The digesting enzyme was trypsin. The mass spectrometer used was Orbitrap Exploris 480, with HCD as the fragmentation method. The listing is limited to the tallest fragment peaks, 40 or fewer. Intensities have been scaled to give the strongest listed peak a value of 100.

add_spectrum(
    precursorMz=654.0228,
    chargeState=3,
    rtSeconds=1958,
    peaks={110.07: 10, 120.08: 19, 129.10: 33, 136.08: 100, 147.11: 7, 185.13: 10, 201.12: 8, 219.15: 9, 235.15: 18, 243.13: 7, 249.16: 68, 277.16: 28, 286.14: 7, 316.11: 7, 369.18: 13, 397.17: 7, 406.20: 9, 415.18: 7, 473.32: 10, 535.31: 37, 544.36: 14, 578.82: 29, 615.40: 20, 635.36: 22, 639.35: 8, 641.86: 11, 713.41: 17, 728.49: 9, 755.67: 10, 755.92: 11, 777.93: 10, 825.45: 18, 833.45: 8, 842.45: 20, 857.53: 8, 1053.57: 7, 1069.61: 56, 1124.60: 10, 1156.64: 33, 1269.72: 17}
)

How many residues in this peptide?
It has 18 residues.

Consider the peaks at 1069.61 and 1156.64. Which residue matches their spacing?
They sit 87.03 apart, and that matches serine (S) (residue mass 87.03).

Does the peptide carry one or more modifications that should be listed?
Nope.

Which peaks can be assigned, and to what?
129.10 y1-H2O, 136.08 imm. Y, 147.11 y1, 185.13 internal LA, 201.12 internal LS, 243.13 internal LE, 249.16 a2, 277.16 b2, 286.14 internal EGV, 316.11 internal EEG, 406.20 b3, 415.18 internal EEGV, 473.32 y4, 535.31 y10(2+), 544.36 y5, 578.82 y11(2+), 615.40 y6, 635.36 y12(2+), 713.41 y14(2+), 728.49 y7, 777.93 y15(2+), 833.45 y16-H2O(2+), 842.45 y16(2+), 857.53 y8, 1069.61 y10, 1156.64 y11, 1269.72 y12

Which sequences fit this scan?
{"YLEEGVLSPDELAAGLRK": "99%"}

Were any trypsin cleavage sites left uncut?
1 missed: after R17.

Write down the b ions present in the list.
b2 and b3.